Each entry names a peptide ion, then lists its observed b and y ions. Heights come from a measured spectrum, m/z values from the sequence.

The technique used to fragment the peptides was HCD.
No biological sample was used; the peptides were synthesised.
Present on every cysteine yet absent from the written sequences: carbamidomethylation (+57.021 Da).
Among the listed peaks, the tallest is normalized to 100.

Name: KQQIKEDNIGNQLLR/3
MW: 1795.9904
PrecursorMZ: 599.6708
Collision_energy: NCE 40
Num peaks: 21
175.119 31 y1
257.161 7 b2
288.203 13 y2
385.219 8 b3
401.287 12 y3
435.738 7 b7++
492.759 2 b8++
498.303 13 b4
529.346 13 y4
643.389 18 y5
650.354 3 y11++
700.410 100 y6
755.441 2 b6
813.494 14 y7
870.468 5 b7
927.537 13 y8
984.511 4 b8
1042.564 8 y9
1154.616 2 b10
1171.607 9 y10
1299.702 4 y11

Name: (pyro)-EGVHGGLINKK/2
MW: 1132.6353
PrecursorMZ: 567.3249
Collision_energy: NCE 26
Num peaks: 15
147.113 53 y1
275.208 22 y2
389.251 25 y3
405.188 70 b4
433.764 89 y8++
462.210 23 b5
483.298 8 y9++
502.335 16 y4
519.231 8 b6
632.315 46 b7
672.440 18 y6
729.462 100 y7
745.399 66 b8
859.442 61 b9
987.537 65 b10

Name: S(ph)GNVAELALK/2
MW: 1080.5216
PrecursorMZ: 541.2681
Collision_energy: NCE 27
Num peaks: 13
147.113 18 y1
225.027 2 b2
260.197 12 y2
331.234 10 y3
339.070 17 b3
429.258 2 y8++
438.138 8 b4
444.318 14 y4
573.361 27 y5
644.398 100 y6
743.466 70 y7
857.509 4 y8
914.531 2 y9

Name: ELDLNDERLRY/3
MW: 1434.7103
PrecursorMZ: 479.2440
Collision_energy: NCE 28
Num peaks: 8
243.134 1 b2
304.187 1 y4++
368.709 17 y5++
426.222 9 y6++
483.244 54 y7++
539.786 37 y8++
597.299 100 y9++
653.841 5 y10++

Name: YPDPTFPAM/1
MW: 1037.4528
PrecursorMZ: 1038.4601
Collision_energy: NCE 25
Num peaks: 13
261.123 2 b2
318.148 20 y3
376.150 6 b3
465.217 15 y4
473.203 2 b4
566.264 1 y5
574.251 11 b5
663.317 34 y6
721.319 100 b6
778.344 3 y7
818.372 4 b7
875.397 5 y8
889.409 15 b8

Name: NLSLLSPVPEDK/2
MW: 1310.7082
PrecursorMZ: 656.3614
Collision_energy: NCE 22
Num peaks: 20
147.113 3 y1
228.134 99 b2
262.140 6 y2
315.166 24 b3
391.182 2 y3
428.250 27 b4
488.235 89 y4
541.334 39 b5
542.798 5 y10++
587.304 2 y5
599.340 4 y11++
628.366 24 b6
684.356 58 y6
725.419 1 b7
771.388 100 y7
824.488 20 b8
884.472 60 y8
997.556 27 y9
1050.583 1 b10
1084.589 78 y10

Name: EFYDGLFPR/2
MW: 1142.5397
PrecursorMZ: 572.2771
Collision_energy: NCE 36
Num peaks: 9
175.119 18 y1
272.172 40 y2
277.118 10 b2
419.240 39 y3
532.324 10 y4
589.346 100 y5
704.373 69 y6
867.436 53 y7
1014.504 3 y8

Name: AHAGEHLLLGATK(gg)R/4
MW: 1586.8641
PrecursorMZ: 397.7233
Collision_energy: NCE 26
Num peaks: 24
175.119 14 y1
209.103 44 b2
259.656 16 y3++
280.140 8 b3
295.174 7 y4++
302.135 47 b6++
323.685 2 y5++
358.677 95 b7++
391.212 4 b12+++
415.219 90 b8++
417.257 47 y2
460.597 2 y12+++
466.204 8 b5
471.761 30 b9++
500.272 100 b10++
518.305 49 y3
535.791 24 b11++
589.342 34 y4
603.263 33 b6
646.363 29 y5
716.347 16 b7
759.447 6 y6
829.432 6 b8
999.537 2 b10

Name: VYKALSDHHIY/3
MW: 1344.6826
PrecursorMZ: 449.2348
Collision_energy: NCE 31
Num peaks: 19
182.081 100 y1
263.139 12 b2
295.165 17 y2
389.211 6 b7++
432.224 21 y3
457.740 3 b8++
462.271 8 b4
478.235 7 y8++
526.270 20 b9++
542.283 42 y9++
569.283 20 y4
582.812 7 b10++
623.814 26 y10++
684.310 7 y5
771.342 19 y6
777.414 3 b7
884.426 15 y7
914.473 17 b8
955.463 34 y8

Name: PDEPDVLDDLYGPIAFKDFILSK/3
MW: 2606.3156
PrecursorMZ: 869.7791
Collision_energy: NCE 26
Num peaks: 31
147.113 9 y1
213.087 53 b2
234.145 18 y2
342.130 91 b3
347.229 11 y3
554.209 16 b5
607.381 7 y5
639.876 16 y11++
653.278 20 b6
668.387 22 y12++
749.919 11 y13++
766.362 9 b7
806.461 9 y14++
850.503 7 y7
863.974 13 y15++
921.488 29 y16++
978.030 29 y17++
996.416 16 b9
997.572 18 y8
1027.564 9 y18++
1068.609 13 y9
1085.078 11 y19++
1109.500 13 b10
1133.604 100 y20++
1198.125 18 y21++
1255.639 18 y22++
1278.746 13 y11
1329.584 7 b12
1335.767 31 y12
1498.830 9 y13
1841.968 7 y16

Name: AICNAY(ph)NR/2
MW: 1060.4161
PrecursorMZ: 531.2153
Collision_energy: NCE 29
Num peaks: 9
175.119 14 y1
185.128 27 b2
289.162 7 y2
345.159 14 b3
439.155 91 y6++
532.192 39 y3
603.229 53 y4
717.272 80 y5
877.302 100 y6

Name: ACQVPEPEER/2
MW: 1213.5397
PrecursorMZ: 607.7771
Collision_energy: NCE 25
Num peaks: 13
175.119 1 y1
232.075 13 b2
304.162 2 y2
360.134 32 b3
378.680 4 y6++
459.202 22 b4
492.243 1 y8++
530.257 8 y4
572.259 2 y9++
659.299 2 y5
756.352 100 y6
855.421 13 y7
983.479 13 y8

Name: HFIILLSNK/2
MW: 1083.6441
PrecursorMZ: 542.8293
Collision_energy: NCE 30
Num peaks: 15
147.113 18 y1
261.156 27 y2
285.135 100 b2
348.188 39 y3
398.219 28 b3
461.272 20 y4
511.303 37 b4
574.356 24 y5
624.387 46 b5
687.440 34 y6
737.471 21 b6
800.524 91 y7
824.503 9 b7
938.546 3 b8
947.592 63 y8

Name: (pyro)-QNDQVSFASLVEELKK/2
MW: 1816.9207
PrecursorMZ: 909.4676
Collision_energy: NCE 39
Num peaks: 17
147.113 12 y1
226.082 39 b2
275.208 21 y2
341.109 100 b3
388.292 14 y3
469.168 58 b4
517.334 15 y4
568.236 18 b5
646.377 15 y5
655.268 5 b6
745.445 10 y6
858.529 4 y7
945.562 10 y8
1016.599 11 y9
1163.667 6 y10
1250.699 14 y11
1349.767 2 y12